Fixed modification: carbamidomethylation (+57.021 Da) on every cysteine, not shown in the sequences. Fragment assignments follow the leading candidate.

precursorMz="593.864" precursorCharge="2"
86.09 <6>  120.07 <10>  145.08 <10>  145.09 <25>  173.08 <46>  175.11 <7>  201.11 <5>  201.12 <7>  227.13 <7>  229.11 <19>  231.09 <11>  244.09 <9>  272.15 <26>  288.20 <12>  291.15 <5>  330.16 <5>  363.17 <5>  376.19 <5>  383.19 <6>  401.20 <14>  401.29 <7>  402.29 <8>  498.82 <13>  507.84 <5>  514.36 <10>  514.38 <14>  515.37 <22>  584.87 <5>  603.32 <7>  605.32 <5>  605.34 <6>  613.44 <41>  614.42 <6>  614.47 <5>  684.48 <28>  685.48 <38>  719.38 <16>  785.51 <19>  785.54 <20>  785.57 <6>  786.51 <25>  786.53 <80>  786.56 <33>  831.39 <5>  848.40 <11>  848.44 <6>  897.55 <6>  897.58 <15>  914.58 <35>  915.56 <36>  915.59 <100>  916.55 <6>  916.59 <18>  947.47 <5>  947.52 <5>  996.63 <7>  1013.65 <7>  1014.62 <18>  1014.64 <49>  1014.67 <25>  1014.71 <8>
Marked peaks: y_2 +LR 288.20, y_3 +L 401.29, y_4 +L 514.38, y_8 915.56, b_2 +LS 201.12, y_8-H2O 897.55
Possible identities: {"LSAKSGELLLR": "90%"}
Modifications: none
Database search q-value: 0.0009
Protein: Protocadherin beta-2 (PCDHB2, Q9Y5E7)
Location: 296-306
Organism: Homo sapiens
Precursor neutral mass: 1185.713 Da
Order not fixed by the main ion series: L1-S2, K4-E7, L10-R11

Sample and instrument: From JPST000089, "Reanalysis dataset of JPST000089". Biological source: Homo sapiens. Experimental condition: strain: TIG-120; material: dermal fibroblast cells. Protein cleavage by trypsin. MS instrument: TripleTOF 5600.